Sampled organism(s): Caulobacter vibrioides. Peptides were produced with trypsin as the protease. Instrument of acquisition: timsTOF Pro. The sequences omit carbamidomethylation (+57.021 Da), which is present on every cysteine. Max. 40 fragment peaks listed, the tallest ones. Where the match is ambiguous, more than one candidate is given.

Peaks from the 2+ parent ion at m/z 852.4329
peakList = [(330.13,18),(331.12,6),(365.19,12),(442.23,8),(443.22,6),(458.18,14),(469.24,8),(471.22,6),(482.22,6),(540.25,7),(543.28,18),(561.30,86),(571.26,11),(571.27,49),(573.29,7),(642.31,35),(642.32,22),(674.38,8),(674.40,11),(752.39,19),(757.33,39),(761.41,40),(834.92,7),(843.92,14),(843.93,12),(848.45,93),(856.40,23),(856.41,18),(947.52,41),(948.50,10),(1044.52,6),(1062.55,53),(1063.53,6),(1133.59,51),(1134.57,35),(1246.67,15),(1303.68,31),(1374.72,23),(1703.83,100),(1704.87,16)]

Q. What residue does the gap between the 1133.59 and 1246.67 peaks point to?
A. With a residue mass of 113.08, leucine or isoleucine (L/I) matches the gap of 113.08.

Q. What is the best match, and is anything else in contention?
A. {"AEEAGLADVSSLPVSMK": "90%"}

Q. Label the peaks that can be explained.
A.
mz,ion
330.13,b3
365.19,y3
458.18,b5
543.28,a6
561.30,y5
571.27,b6
642.31,b7
674.40,y6
752.39,y15^2
757.33,b8
761.41,y7
843.92,prec-17^2
848.45,y8
856.41,b9
947.52,y9
1044.52,y10-18
1062.55,y10
1133.59,y11
1246.67,y12
1303.68,y13
1374.72,y14

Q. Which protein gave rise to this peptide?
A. Aconitate hydratase (acnA, A0A290MXJ4), residues 28 to 44 (shared; other genes: 1).